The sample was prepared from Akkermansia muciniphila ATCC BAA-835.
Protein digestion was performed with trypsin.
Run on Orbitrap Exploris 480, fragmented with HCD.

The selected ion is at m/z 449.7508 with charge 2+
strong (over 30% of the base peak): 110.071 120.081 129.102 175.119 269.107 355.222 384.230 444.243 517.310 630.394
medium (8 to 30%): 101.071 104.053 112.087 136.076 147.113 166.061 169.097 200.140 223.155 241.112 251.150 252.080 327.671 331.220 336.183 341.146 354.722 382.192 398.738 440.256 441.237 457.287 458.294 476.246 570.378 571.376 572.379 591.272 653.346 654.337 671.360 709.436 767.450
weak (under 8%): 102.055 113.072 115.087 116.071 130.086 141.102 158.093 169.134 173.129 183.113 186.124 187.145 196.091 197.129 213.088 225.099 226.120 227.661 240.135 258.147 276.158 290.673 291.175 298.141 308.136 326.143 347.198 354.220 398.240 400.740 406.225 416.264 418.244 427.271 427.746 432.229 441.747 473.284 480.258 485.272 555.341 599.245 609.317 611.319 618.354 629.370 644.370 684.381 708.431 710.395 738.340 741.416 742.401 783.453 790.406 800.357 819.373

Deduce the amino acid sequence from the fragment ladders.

Charge 2+ and m/z 449.7508 put the neutral mass of the precursor at 897.487 Da.

The y series is read from the C-terminus and starts from water plus a proton (19.018):
y1 175.119: +156.101 = R
y ion 416.264: +241.145 = perhaps L/I + Q (order unknown)
y ion 517.310: +101.046 = T
y ion 630.394: +113.084 = L/I
y ion 767.450: +137.056 = H
Spacing between the final y ion and MH+: 131.04 = M

b ladder, read from the N-terminal end, beginning with a proton (1.007):
b2 269.107: +268.100 = perhaps H + M (order unknown)
b3 382.192: +113.085 = L/I

From these steps alone: MHLT(241.145 Da)R. L stands for leucine or isoleucine, which have the same mass.

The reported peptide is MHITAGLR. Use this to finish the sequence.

The gap of 241.145 is AGL, calculated 241.143.
Whole peptide: calculated 897.485 Da, measured 897.487.

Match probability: 0.99
Assignments:
630.39 → y6
517.31 → y5
269.11 → b2
110.07 → immonium H
384.23 → y7++
175.12 → y1
441.24 → precursor-NH3++
241.11 → a2
382.19 → b3
767.45 → y7
104.05 → immonium M
112.09 → immonium R-NH3
416.26 → y4
158.09 → y1-NH3